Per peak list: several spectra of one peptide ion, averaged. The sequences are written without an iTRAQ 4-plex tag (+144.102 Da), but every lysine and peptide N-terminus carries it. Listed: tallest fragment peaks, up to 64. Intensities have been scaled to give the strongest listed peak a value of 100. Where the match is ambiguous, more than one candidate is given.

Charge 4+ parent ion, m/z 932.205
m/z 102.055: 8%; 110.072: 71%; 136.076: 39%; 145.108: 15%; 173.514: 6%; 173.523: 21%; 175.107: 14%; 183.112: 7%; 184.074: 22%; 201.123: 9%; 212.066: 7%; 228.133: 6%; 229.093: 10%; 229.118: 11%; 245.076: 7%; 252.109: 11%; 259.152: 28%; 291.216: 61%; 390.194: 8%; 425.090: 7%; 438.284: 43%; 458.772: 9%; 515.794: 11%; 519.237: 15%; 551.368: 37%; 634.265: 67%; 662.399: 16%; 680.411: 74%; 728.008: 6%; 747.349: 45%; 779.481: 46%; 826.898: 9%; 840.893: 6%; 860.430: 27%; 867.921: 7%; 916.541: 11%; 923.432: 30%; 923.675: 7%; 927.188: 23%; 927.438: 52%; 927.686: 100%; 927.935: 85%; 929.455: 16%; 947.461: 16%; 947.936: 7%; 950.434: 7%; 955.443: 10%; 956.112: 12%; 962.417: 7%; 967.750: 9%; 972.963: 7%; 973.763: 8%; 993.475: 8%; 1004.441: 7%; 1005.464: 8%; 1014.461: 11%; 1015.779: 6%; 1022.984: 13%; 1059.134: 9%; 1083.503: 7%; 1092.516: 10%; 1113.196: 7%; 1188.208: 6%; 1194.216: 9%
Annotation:
680.411 y4
110.072 imm(H)
634.265 b4
291.216 y1
779.481 y5
747.349 b5
438.284 y2
136.076 imm(Y)
551.368 y3
259.152 b1
860.430 b6
947.461 b7
929.455 b7-18
662.399 y4-18
145.108 cleaved tag
519.237 b3
916.541 y6
252.109 internal-NH
229.118 internal-DL
515.794 y7^2+
1092.516 b8-18
229.093 internal-NN
458.772 y6^2+
201.123 internal-LS
102.055 imm(E)
390.194 b2
245.076 internal-ED
183.112 internal-LS-18
Leading candidate: NMEDLLSYFKEHTNNNNNNDNHVELFK
Reliability: 99%
PTMs: only the fixed ones | Calculated mass: 3724.7905 Da | Explained intensity: 56%

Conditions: Sample from Plasmodium falciparum. Fragmentation by HCD.